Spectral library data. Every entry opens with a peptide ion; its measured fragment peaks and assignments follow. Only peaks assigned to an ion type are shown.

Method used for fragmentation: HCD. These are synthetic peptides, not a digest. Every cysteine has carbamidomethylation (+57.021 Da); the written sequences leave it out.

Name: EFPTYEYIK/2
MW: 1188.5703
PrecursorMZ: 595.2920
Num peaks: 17
120.081 1 imm. F
147.113 2 y1
171.113 1 internal PT-CO
199.108 2 internal PT
249.123 18 a2
259.108 4 b2-H2O
277.118 6 b2
423.260 2 y3
448.232 3 y7-H2O²⁺
457.236 100 y7²⁺
530.771 2 y8²⁺
552.303 4 y4
654.276 1 internal PTYEY
715.366 6 y5
767.362 1 internal PTYEYI
816.414 6 y6
913.466 27 y7
Confidence: confident, 99%